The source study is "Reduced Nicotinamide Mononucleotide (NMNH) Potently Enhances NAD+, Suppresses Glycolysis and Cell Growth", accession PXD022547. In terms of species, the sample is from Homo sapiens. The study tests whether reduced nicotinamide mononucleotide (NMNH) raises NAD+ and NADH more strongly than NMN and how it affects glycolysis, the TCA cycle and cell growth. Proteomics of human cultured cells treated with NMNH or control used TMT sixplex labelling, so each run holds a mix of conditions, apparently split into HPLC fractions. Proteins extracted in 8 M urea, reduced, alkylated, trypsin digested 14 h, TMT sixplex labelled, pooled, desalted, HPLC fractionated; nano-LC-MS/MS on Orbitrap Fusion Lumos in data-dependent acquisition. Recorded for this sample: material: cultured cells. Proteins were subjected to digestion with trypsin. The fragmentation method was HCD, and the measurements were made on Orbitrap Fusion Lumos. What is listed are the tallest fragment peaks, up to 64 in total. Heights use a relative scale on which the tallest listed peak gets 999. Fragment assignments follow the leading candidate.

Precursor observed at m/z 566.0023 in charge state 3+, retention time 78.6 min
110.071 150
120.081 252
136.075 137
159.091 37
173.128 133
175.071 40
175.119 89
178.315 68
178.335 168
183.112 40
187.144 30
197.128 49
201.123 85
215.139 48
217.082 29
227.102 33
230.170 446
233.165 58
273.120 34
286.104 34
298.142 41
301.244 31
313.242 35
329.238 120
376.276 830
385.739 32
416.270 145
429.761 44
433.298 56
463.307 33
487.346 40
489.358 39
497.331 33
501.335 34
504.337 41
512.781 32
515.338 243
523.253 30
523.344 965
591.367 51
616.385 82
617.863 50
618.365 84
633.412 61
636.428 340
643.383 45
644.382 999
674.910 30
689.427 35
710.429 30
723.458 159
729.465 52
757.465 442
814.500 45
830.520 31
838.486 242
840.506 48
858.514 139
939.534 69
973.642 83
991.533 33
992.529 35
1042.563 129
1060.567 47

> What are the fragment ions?
y1 +K[+229.1629]	376.28
y2 +F	523.34
y3 +L	636.43
y4 +S	723.46
y5 +N[+0.9840]	838.49
y6 +T	939.53
b1 +[+229.1629]-V	329.24
b2 +S	416.27
b3 +V	515.34
b4 +E	644.38
b5 +L	757.47
b6 +T	858.51
b8 +N[+0.9840]S	1060.57
b3-18	497.33
b6-18	840.51
b8-18	1042.56
a1	301.24
a3	487.35
a4	616.39
a5	729.47
a6	830.52
internal SL-28	173.13
internal SL-18	183.11
internal LT-28	187.14
internal LT-18	197.13
internal SL	201.12
internal LT	215.14
internal TN[+0.9840]	217.08
Imm-F	120.08
intact tag	230.17

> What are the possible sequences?
[+229.1629]-VSVELTN[+0.9840]SLFK[+229.1629] (0.99)

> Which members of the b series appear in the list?
b1, b2, b3, b4, b5, b6 and b8.

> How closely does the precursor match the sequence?
theoretical_mz=566.0026; error=-0.6 ppm.